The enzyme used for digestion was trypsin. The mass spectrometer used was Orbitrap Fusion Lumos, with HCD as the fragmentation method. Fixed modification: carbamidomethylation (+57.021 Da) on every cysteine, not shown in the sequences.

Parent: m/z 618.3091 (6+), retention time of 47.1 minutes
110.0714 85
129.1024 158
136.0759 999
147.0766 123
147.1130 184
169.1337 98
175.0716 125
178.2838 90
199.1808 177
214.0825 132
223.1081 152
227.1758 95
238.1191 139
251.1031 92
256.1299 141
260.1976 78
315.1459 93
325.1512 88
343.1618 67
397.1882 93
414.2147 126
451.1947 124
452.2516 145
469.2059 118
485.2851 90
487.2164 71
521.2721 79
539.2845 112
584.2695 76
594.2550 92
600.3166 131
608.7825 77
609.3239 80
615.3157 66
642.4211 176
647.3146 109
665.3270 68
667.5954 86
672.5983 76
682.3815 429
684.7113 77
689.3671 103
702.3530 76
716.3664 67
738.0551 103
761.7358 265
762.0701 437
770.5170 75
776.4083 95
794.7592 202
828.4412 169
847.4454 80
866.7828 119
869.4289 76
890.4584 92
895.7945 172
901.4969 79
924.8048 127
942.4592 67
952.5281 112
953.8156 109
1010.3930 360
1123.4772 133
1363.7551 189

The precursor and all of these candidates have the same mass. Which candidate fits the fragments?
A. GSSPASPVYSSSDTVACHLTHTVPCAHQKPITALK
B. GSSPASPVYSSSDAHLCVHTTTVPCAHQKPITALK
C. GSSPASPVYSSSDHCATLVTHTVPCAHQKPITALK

A
Matches (b and y ions) = 18 for A, 13 for B and 14 for C.

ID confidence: very high, 99%
Peaks accounted for:
147.1130	y1
260.1976	y2
642.4211	y6
770.5170	y7
1363.7551	y12
682.3815	y12^2+
901.4969	y16^2+
684.7113	y18^3+
738.0551	y19^3+
761.7358	y20^3+
794.7592	y21^3+
828.4412	y22^3+
866.7828	y23^3+
895.7945	y24^3+
924.8048	y25^3+
953.8156	y26^3+
487.2164	b6
584.2695	b7
129.1024	y1-18
214.0825	b3-18
469.2059	b6-18
665.3270	b8-18
147.0766	internal SS-28
175.0716	internal SS
223.1081	internal YS-28
238.1191	internal SPA-18
251.1031	internal YS
256.1299	internal SPA
343.1618	internal SSPA
452.2516	internal PASPV
615.3157	internal PASPVY
110.0714	imm(H)
136.0759	imm(Y)
762.0701	y20^3+ isotope